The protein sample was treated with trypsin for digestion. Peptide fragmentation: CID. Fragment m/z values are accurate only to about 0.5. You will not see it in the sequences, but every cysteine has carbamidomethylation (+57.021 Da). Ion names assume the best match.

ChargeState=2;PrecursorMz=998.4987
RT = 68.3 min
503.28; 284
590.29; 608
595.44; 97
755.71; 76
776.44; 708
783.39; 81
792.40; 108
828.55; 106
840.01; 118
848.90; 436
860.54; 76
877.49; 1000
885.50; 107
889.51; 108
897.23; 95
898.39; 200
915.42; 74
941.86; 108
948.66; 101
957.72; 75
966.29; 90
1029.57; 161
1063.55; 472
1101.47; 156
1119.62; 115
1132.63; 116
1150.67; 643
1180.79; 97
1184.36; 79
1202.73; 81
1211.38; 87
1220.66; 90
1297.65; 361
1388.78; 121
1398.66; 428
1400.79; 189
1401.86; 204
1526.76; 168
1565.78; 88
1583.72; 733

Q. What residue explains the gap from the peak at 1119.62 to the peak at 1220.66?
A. The two peaks differ by 101.04; this matches threonine (T), residue mass 101.05.

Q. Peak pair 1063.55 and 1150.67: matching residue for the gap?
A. The distance between the peaks is 87.12, which fits the residue mass of serine (S), 87.03.

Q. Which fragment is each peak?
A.
877.49	y7
1583.72	y13
776.44	y6
1150.67	y9
590.29	y5
1063.55	y8
848.90	y14++
1398.66	y11
1297.65	y10
503.28	y4
898.39	y15++
1526.76	y12
1388.78	b12-H2O
840.01	y14-H2O++
1132.63	y9-H2O
1119.62	b10
889.51	y15-H2O++
792.40	y13++
941.86	y16++
828.55	b8-H2O
1220.66	b11
1565.78	y13-H2O
783.39	y13-H2O++
860.54	y7-NH3
915.42	b9-H2O

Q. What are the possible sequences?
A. ISVIGQTM[Oxidation]SWTWSSLQR (99%)

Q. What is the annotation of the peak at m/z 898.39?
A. m/z 898.39 is y15++: the last 15 residues (VIGQTMSWTWSSLQR), charge 2+.

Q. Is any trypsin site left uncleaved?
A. The peptide contains none.